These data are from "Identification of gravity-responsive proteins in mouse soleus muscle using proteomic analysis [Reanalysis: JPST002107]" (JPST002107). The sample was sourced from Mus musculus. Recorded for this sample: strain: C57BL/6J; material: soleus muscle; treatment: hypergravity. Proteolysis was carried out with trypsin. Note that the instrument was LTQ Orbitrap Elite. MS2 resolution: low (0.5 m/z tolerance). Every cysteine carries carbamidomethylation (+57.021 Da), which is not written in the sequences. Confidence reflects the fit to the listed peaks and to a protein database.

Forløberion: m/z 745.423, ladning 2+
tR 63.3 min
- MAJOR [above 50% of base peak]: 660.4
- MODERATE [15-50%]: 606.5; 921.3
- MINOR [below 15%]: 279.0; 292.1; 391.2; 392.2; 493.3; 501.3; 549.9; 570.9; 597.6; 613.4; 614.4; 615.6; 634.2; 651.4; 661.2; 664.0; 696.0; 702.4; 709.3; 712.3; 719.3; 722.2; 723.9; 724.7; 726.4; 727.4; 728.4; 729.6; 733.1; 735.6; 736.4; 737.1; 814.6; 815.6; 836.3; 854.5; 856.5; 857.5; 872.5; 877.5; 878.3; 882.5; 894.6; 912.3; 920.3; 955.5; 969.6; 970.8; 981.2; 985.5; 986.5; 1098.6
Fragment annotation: 501.3 y4 | 614.4 y5 | 728.4 y6 | 856.5 y7 | 985.5 y8 | 549.9 y9^2+ | 606.5 y10^2+ | 664.0 y11^2+ | 392.2 b3 | 736.4 precursor-18^2+ | 729.6 y6 iso1 | 857.5 y7 iso1 | 986.5 y8 iso1
Top hit: YDLLEKNINIVR
Estimated probability: 99%
Modified residues: none | Calculated monoisotopic mass: 1488.8300 Da | Backbone bonds with an ion: 8 of 11 | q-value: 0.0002 | From protein: Aconitate hydratase, mitochondrial (Aco2, Q99KI0) | Residues: 45-56 | Observed mass: 1488.831 Da | Residues the ladder does not order: N9-R12